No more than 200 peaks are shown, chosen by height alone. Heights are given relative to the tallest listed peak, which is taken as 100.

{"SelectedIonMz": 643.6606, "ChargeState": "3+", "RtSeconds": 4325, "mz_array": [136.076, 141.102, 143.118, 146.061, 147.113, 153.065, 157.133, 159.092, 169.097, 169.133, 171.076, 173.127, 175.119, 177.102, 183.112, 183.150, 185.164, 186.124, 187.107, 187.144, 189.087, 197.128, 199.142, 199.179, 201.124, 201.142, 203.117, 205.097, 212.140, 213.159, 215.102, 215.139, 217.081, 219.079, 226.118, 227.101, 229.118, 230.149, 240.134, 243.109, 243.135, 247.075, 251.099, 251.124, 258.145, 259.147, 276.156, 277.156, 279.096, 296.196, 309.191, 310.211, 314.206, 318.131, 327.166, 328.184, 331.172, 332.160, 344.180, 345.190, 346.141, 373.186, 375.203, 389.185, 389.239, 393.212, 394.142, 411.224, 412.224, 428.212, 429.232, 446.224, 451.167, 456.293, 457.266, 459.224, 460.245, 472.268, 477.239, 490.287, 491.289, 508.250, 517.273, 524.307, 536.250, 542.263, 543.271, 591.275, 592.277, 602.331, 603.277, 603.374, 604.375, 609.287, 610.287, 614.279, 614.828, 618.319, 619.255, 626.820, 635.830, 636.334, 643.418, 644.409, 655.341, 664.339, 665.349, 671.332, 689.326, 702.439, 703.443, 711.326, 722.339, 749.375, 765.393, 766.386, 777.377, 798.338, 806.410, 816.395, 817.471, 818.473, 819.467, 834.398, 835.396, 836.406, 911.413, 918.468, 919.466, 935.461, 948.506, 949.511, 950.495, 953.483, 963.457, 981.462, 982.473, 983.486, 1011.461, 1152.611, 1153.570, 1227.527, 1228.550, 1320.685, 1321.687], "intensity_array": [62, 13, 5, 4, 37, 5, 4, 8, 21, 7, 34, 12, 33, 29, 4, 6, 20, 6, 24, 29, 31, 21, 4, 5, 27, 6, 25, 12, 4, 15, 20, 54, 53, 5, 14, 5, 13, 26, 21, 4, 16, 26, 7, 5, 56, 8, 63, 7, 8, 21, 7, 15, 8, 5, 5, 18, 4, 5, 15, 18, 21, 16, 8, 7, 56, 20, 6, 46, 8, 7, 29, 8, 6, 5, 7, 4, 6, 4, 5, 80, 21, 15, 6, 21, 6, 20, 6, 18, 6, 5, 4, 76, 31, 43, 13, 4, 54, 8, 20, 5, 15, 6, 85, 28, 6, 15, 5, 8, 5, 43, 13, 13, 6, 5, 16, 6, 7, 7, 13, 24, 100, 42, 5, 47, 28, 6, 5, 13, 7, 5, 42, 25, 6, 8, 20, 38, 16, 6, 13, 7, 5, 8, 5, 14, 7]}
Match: TDTKYPAGFMDVITIEK
Conf.: 99%
Chemical formula: C87H137N19O28S | Precursor mass error: -0.1 ppm | Intensity explained: 65% | Order taken from the database: T1-D2, P6-A7
Peak assignments: 136.076 = imm(Y); 141.102 = int(PA-CO); 147.113 = y1; 169.097 = int(PA); 177.102 = int(GF-CO); 185.164 = int(VI-CO); 187.144 = int(IT-CO); 189.087 = a2; 197.128 = int(IT-H2O); 205.097 = int(GF); 212.140 = int(TK-H2O); 213.159 = int(VI); 215.102 = b4-NH3++; 215.139 = int(IT); 217.081 = b2; 219.079 = int(MD-CO); 226.118 = int(PAG); 230.149 = int(TK); 243.135 = int(IE); 247.075 = int(MD); 258.145 = y2-H2O; 259.147 = y2-H2O isotope; 276.156 = y2; 296.196 = int(VIT-H2O); 314.206 = int(VIT); 318.131 = b3; 328.184 = int(DVI); 332.160 = int(YPA); 344.180 = int(TIE); 346.141 = int(MDV); 373.186 = int(PAGF); 375.203 = int(TKY-H2O); 389.239 = y3; 393.212 = int(TKY); 394.142 = int(FMD); 428.212 = b4-H2O; 429.232 = int(DVIT); 446.224 = b4; 451.167 = int(GFMD); 457.266 = int(ITIE); 459.224 = int(MDVI); 490.287 = y4; 491.289 = y4 isotope; 591.275 = b5-H2O; 592.277 = b5-H2O isotope; 603.374 = y5; 604.375 = y5 isotope; 609.287 = b5; 610.287 = b5 isotope; 619.255 = int(PAGFMD); 702.439 = y6; 703.443 = y6 isotope; 777.377 = b7; 816.395 = b8-H2O; 817.471 = y7; 818.473 = y7 isotope; 834.398 = b8; 835.396 = b8 isotope; 836.406 = b8 2nd isotope; 948.506 = y8; 949.511 = y8 isotope; 963.457 = b9-H2O; 981.462 = b9; 982.473 = b9 isotope; 1227.527 = b11; 1320.685 = y12; 1321.687 = y12 isotope

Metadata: The sample derives from Dreissena polymorpha. Proteolytic enzyme: trypsin. For these measurements the instrument was Q Exactive HF.